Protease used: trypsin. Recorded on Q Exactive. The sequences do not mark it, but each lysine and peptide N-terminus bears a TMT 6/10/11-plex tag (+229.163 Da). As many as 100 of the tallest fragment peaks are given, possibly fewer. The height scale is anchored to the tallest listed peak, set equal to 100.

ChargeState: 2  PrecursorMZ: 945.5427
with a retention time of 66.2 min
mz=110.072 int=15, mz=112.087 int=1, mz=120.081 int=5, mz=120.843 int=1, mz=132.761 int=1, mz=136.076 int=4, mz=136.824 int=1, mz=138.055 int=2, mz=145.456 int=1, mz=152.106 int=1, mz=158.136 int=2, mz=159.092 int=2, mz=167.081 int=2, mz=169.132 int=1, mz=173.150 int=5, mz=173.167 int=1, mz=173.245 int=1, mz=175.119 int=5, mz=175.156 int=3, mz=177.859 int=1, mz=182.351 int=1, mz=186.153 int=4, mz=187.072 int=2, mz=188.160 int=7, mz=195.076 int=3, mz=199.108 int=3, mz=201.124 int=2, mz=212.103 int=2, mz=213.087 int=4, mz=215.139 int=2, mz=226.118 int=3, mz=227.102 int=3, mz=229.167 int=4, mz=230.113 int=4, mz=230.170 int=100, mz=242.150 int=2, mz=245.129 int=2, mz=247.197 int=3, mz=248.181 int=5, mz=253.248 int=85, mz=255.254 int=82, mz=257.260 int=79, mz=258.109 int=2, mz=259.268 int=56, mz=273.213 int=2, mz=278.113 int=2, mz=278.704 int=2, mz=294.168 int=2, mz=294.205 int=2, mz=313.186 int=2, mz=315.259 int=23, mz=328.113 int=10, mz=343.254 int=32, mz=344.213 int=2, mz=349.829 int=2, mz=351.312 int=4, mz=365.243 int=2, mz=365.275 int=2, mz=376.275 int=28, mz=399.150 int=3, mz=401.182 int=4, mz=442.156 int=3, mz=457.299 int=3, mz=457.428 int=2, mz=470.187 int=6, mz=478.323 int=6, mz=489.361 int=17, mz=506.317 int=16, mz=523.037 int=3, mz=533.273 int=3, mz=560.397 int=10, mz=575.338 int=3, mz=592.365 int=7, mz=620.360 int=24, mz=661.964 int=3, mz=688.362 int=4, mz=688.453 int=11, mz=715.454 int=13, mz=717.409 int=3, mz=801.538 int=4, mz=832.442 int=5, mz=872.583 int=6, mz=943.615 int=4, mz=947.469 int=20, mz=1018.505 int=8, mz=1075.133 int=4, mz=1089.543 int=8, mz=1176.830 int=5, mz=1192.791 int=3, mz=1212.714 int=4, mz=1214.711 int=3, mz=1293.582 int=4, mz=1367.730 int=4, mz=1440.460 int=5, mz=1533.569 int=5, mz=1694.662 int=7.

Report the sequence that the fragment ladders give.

The precursor, m/z 945.5427 with charge state 2+, has neutral mass 1889.071 Da.

y ions read from the C-terminal end; the starting point is water plus a proton (19.018):
y1 376.275: +357.257 = K(+229.16)
y2 489.361: +113.086 = L/I
y3 560.397: +71.036 = A
y4 688.453: +128.056 = Q
y5 801.538: +113.085 = L/I
y6 872.583: +71.045 = A
y7 943.615: +71.032 = A
From the final y ion to the whole peptide (MH+): 946.46 = a gap that this step does not resolve

b series (read from the N-terminus; start 1.007, a proton):
b1 343.254: +342.247 = L/I with the terminal +229.16
b2 506.317: +163.063 = Y
b3 620.360: +114.043 = N
b4 717.409: +97.049 = P
b5 832.442: +115.033 = D
b6 947.469: +115.027 = D
b7 1018.505: +71.036 = A
b8 1089.543: +71.038 = A

The peptide assignment is LYNPDDAALQALK, for which the calculated mass is 1889.066 Da. The mass differences alone cannot distinguish L from I.

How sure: 99%
Ion assignments: 230.17 (intact tag); 343.25 (b1); 376.28 (y1); 620.36 (b3); 315.26 (a1); 947.47 (b6); 489.36 (y2); 506.32 (b2); 688.45 (y4); 560.40 (y3); 328.11 (int PDD); 1089.54 (b8); 1018.51 (b7); 592.37 (a3); 478.32 (a2); 470.19 (int PDDAA); 872.58 (y6); 832.44 (b5); 943.62 (y7); 136.08 (Y immonium); 1367.73 (y11-17); 801.54 (y5); 717.41 (b4); 399.15 (int PDDA); 442.16 (int NPDD); 258.11 (int DAA); 313.19 (int ALQ)